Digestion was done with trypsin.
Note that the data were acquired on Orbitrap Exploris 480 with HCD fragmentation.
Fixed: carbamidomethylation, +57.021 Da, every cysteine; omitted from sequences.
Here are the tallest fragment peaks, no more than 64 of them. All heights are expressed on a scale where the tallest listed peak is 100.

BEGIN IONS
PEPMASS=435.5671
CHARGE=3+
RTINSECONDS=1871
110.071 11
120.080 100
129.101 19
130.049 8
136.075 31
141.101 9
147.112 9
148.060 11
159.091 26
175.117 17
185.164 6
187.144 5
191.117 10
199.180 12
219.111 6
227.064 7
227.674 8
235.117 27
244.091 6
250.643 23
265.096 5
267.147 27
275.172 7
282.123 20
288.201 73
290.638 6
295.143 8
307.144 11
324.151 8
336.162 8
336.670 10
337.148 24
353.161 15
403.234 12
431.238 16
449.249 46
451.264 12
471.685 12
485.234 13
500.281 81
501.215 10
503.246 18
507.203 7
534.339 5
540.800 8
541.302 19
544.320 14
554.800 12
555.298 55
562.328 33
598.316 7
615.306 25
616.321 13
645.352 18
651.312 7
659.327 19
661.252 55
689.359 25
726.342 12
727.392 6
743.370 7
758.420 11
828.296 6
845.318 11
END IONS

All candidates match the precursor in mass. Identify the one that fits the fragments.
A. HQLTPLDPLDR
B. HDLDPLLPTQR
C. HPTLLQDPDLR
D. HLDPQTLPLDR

Result: C, HPTLLQDPDLR. The matched b and y ions number 5 for A, 1 for B, 11 for C and 4 for D.

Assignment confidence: 0.99
Ions assigned:
y4: 500.28
y2: 288.20
b4: 449.25
b5: 562.33
b2: 235.12
y5: 615.31
y4++: 250.64
y1: 175.12
b4-H2O: 431.24
b5-H2O: 544.32
y3: 403.23
y6-NH3: 726.34
imm. H: 110.07
b3: 336.16
y6: 743.37
a5: 534.34